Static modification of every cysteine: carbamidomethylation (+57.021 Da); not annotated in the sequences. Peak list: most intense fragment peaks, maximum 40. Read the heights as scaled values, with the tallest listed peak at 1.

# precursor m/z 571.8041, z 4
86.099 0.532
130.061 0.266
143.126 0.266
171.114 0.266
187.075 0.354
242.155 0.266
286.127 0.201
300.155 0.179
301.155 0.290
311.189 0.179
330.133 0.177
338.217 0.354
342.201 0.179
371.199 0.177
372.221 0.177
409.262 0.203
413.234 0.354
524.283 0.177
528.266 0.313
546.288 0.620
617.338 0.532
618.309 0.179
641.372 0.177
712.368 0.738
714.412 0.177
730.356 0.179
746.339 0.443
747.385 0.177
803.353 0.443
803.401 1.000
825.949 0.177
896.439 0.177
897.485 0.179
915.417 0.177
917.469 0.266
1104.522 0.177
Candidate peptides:
1. AVEILADIIQNSTLGEAEIER, 0.90
Chemical formula: C98H166N26O36
Calculated monoisotopic mass: 2283.1958 Da
Error: -3.7 ppm
Intensity explained: 24%
Bonds covered: 5 of 20
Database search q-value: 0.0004
Protein: Mitochondrial-processing peptidase subunit beta (PMPCB, O75439)
Position in protein: 153-173
Precursor neutral mass: 2283.187 Da
Order taken from the database: A1-V2, L5-L14, G15-A17, E18-R21
Identified fragments:
171.114: b(2)
300.155: b(3)
342.201: internal VEI
413.234: b(4)
546.288: y(4)
803.401: y(7)

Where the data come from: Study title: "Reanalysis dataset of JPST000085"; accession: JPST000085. The sample material stems from Homo sapiens. Conditions of this sample: strain: 585A1 induced pluripotent stem cell line; material: cells. The peptides come from proteins digested with trypsin. The spectra were recorded on TripleTOF 5600.